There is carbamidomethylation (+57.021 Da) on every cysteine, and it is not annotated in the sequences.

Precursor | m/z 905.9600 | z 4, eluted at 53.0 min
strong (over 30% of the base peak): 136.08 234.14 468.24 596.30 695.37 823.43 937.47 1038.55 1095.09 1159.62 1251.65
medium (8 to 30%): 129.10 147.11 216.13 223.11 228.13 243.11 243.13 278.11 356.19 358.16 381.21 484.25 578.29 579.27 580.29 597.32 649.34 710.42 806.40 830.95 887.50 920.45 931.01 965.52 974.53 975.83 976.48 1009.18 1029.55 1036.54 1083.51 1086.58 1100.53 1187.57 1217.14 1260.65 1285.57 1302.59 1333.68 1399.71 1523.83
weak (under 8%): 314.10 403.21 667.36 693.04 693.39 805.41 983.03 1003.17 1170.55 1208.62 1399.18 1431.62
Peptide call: LNQQLLSKDEQLLHLSSQLEDSYNQVQSFSK at M+1
Estimated confidence: 90%
Competing matches: -
Modified residues: none
Calculated mass: 3618.8166 Da
Share of listed intensity explained: 90%
Bonds covered: 23 of 30
Measured neutral mass: 3619.811 Da (M+1 peak)
Order taken from the database: L1-N2, S7-Q11
Fragment annotation: y1-H2O = 129.10, immonium Y = 136.08, y1 = 147.11, y2-H2O = 216.13, b2 = 228.13, y2 = 234.14, int(NQ) = 243.11, int(LE) = 243.13, int(YN) = 278.11, b3 = 356.19, int(LED) = 358.16, y3 = 381.21, y7-H2O^2 = 403.21, y4 = 468.24, b4 = 484.25, y5-H2O = 578.29, y5-NH3 = 579.27, y5 = 596.30, b11^2 = 649.34, b6-NH3 = 693.39, y6 = 695.37, b6 = 710.42, y7-H2O = 805.41, y7-NH3 = 806.40, y7 = 823.43, b14^2 = 830.95, b15^2 = 887.50, y8-NH3 = 920.45, b16^2 = 931.01, y8 = 937.47, b17-H2O^2 = 965.52, b17^2 = 974.53, b25^3 = 975.83, b18-H2O^2 = 1029.55, b18^2 = 1038.55, y9-NH3 = 1083.51, b19-NH3^2 = 1086.58, b19^2 = 1095.09, y9 = 1100.53, b20^2 = 1159.62, y10-NH3 = 1170.55, y10 = 1187.57, b21-NH3^2 = 1208.62, b21^2 = 1217.14, b22-H2O^2 = 1251.65, b22^2 = 1260.65, y11-NH3 = 1285.57, y11 = 1302.59, y12 = 1431.62, b13 = 1523.83

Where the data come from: The sample is from Homo sapiens. Protease used: trypsin. Which fragmentation method? HCD.